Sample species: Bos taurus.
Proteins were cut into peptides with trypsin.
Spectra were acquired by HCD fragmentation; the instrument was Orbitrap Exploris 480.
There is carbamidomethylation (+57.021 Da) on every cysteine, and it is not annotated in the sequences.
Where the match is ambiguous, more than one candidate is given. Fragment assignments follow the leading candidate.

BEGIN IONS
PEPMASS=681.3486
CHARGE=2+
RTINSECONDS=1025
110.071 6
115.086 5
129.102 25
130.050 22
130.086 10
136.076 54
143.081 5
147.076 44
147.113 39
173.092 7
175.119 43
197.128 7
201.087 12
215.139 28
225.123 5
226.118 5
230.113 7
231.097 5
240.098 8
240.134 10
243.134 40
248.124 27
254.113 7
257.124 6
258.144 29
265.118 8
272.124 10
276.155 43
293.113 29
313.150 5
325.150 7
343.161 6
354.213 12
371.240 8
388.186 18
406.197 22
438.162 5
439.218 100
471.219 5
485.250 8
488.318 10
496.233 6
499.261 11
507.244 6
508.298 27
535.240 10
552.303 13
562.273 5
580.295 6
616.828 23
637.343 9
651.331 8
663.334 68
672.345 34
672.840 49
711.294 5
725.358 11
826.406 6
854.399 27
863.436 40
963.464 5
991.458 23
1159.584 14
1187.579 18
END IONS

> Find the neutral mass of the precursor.
Subtract 1.00728 from the m/z and multiply the result by 2: 1360.683 Da.

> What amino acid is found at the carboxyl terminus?
Arginine, i.e. R.

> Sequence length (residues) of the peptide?
12 residues in total.

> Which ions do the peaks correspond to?
110.071 -> imm(H), 173.092 -> a2, 175.119 -> y1, 201.087 -> b2, 254.113 -> b3-H2O, 272.124 -> b3, 325.150 -> b4-H2O, 343.161 -> b4, 354.213 -> y3-NH3, 371.240 -> y3, 496.233 -> b9++, 499.261 -> b5, 508.298 -> y4, 616.828 -> y11++, 637.343 -> y5, 672.345 -> p-H2O++, 672.840 -> p-NH3++, 725.358 -> b7, 826.406 -> a8, 854.399 -> b8, 863.436 -> y7, 963.464 -> a9, 991.458 -> b9, 1159.584 -> a11, 1187.579 -> b11

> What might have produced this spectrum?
{"EAAARPEEHPVR": "99%"}

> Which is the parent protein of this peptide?
Cyclic nucleotide gated channel subunit beta 1 (CNGB1, A0AAA9U2S0), residues 1326 to 1337.